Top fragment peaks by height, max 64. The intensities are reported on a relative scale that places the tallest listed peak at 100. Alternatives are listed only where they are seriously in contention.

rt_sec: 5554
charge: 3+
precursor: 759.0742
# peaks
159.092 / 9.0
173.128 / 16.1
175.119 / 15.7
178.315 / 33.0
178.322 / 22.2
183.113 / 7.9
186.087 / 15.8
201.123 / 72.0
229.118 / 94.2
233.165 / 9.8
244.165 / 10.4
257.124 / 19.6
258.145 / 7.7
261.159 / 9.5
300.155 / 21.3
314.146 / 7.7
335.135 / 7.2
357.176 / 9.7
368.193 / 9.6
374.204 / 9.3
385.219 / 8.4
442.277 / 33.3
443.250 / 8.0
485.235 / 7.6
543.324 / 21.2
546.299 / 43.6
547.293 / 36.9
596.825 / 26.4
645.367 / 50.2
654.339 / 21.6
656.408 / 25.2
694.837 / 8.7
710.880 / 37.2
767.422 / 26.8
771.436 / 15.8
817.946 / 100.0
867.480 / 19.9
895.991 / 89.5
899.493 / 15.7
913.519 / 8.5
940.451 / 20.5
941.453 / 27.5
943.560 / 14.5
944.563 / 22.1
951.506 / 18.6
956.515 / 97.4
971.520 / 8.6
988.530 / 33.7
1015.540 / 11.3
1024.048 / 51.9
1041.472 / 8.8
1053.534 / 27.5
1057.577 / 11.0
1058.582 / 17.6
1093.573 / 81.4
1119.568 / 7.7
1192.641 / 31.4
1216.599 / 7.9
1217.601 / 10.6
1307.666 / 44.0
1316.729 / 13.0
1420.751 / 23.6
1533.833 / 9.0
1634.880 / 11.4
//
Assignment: VEAGQGVTLLDAHGQDITPVVR
Certainty: firm
Molecular formula: C98H163N29O33; Calculated mass: 2274.1968 Da; Mass error: +1.7 ppm; Bond coverage: 11 of 21; Neutral mass: 2274.201 Da
Fragment annotation: y(1) = 175.119, internal GQ = 186.087, a(2) = 201.123, b(2) = 229.118, internal AGQ = 257.124, internal GVT = 258.145, b(3) = 300.155, internal AGQG = 314.146, b(4) = 357.176, internal TLLD = 443.250, b(5) = 485.235, y(11)++ = 596.825, y(12)++ = 654.339, y(13)++ = 710.880, y(14)++ = 767.422, y(15)++ = 817.946, y(16)++ = 867.480, y(17)++ = 895.991, b(10)-NH3 = 951.506, y(19)++ = 988.530, y(20)-NH3++ = 1015.540, y(20)++ = 1024.048, y(11) = 1192.641, y(12) = 1307.666, y(13) = 1420.751, y(14) = 1533.833, y(15) = 1634.880
Likely also present: LFVEHGQEIYNGQIVGLNSR, charge 3, m/z 758.40; its peaks: b(2) = 261.159, y(5) = 546.299, y(6) = 645.367, b(8) = 940.451, b(9) = 1053.534, y(10) = 1057.577, b(10) = 1216.599

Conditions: Cleavage enzyme: trypsin. The experiment used HCD for fragmentation.